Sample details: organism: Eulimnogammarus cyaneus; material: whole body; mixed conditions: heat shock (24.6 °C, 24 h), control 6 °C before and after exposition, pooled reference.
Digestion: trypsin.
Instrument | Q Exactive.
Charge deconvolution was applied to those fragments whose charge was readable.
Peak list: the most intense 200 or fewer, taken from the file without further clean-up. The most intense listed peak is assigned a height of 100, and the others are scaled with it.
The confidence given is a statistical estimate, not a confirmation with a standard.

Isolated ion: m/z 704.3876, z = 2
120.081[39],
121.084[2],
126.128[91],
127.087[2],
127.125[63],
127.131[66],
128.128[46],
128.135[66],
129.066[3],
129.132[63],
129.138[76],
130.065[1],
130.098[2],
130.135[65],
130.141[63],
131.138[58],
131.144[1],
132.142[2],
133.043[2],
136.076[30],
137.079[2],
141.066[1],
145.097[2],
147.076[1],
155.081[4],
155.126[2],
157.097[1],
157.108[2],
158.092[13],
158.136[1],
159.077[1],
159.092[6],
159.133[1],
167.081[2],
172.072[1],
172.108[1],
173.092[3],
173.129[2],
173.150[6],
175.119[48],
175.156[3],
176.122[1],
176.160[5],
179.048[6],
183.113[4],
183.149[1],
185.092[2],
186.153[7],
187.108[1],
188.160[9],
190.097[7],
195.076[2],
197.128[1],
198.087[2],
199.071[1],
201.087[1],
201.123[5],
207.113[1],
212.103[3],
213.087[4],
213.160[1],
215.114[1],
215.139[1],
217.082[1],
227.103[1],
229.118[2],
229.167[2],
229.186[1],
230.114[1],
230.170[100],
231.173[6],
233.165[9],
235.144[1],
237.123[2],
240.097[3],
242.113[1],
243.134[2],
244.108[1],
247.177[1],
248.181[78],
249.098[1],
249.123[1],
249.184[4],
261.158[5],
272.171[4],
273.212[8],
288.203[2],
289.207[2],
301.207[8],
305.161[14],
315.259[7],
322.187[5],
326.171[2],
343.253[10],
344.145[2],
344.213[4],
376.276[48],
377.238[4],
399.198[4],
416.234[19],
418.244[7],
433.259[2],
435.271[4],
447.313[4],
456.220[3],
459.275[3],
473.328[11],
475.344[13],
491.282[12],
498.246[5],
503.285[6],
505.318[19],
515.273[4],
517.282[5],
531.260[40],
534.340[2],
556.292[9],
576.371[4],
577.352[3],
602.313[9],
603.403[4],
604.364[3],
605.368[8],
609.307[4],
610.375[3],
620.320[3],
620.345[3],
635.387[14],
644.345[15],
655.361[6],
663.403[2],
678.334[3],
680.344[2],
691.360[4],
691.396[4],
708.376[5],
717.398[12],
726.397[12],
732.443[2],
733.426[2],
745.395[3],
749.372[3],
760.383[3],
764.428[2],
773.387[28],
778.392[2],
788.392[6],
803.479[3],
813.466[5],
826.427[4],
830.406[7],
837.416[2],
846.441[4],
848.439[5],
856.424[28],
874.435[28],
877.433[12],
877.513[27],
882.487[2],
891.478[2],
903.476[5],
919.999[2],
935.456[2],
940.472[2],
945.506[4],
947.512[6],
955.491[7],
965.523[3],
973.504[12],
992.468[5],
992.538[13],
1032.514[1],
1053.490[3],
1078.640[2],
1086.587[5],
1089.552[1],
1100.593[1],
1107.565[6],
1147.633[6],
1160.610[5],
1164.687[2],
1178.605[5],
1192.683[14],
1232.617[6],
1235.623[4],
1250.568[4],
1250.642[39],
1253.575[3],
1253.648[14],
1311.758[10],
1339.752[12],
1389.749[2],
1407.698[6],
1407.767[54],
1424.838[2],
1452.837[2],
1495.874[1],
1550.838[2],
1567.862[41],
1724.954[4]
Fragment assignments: imm(F) (120.081); imm(F) isotope (121.084); tag reporter (126.128); tag reporter (127.125); tag reporter (127.131); tag reporter (128.128); tag reporter (128.135); tag reporter (129.132); tag reporter (129.138); tag reporter (130.135); tag reporter (130.141); tag reporter (131.138); tag reporter (131.144); tag reporter isotope (132.142); y1-H2O (157.108); y1-NH3 (158.092); y1 (175.119); y1 isotope (176.122); cleaved tag (230.170); cleaved tag isotope (231.173); a1 (273.212); b1 (301.207); y2-NH3 (305.161); y2 (322.187); internal-DDL (344.145); b2 (416.234); y3-NH3 (418.244); y3 (435.271); b3 (531.260); y4 (534.340); y5 (635.387); b4 (644.345); a5 (745.395); y6 (764.428); b5 (773.387); a6 (846.441); b6-H2O (856.424); b6 (874.435); y7 (877.513); a7 (945.506); b7-H2O (955.491); b7 (973.504); y8 (992.538); b8 (1086.587); y9-H2O (1089.552); y9 (1107.565); prec (1407.767)
Sequence: (+229.16)-ADDLETVLFR, secure, 99%
Theoretical neutral mass: 1406.7608 Da
Precursor mass error: -0.1 ppm
Observed mass: 1406.761 Da